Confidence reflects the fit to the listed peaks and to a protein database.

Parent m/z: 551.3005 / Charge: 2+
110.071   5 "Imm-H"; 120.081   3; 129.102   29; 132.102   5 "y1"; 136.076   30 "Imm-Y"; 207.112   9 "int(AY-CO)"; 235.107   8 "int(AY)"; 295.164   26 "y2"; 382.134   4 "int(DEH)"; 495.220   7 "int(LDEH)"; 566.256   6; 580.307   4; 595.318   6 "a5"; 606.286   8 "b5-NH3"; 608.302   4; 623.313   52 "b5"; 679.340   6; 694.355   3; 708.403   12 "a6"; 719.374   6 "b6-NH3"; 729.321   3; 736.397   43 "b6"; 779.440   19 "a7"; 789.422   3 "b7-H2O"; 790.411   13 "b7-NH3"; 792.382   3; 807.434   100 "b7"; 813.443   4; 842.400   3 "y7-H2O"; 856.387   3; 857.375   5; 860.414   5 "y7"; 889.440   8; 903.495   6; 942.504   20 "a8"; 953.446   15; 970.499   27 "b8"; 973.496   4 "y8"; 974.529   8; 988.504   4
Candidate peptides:
1. KLDEHIAYL	99%
Molecular formula: C51H80N12O15
Calculated monoisotopic mass: 1100.5866 Da
Cleavages seen: 6 of 8
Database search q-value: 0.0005
From protein: DNA excision repair protein ERCC-6-like (ERCC6L, Q2NKX8)
Precursor neutral mass: 1100.586 Da
Residues whose order the peaks leave open: D3-H5

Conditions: Sample details: organism: Homo sapiens infected with Mycobacterium bovis BCG; strain: THP-1; material: macrophage-like cells (PMA-differentiated); treatment: infection with BCG-GFP; extract: HLA class I-bound peptides (W6/32 immunoprecipitation); fraction: pooled even HPLC fractions. The analysis was done without digesting the sample with a protease. Analysis was carried out on Orbitrap Fusion Lumos.